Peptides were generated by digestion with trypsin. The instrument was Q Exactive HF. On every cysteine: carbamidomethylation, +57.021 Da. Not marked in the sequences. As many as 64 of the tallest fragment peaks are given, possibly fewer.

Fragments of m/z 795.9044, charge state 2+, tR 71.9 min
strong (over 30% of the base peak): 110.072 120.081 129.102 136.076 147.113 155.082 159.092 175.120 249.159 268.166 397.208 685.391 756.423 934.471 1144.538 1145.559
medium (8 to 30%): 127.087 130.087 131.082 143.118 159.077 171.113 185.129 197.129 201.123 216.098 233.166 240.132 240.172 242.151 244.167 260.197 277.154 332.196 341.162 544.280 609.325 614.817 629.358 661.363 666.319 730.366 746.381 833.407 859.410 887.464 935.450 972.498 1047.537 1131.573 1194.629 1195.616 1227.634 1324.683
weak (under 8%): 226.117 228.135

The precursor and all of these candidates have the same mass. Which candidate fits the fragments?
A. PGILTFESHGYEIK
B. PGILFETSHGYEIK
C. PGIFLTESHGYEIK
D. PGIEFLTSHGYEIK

Option D.

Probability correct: 90%
Fragment assignments:
110.07: imm. H
120.08: imm. F
127.09: a2
129.10: y1-H2O
130.09: y1-NH3
136.08: imm. Y
143.12: internal-GI-CO
147.11: y1
155.08: b2
171.11: internal-GI
240.17: a3
260.20: y2
268.17: b3
397.21: b4
544.28: b5
609.33: y5
666.32: b12++
746.38: y6
833.41: y7
934.47: y8
1047.54: y9
1194.63: y10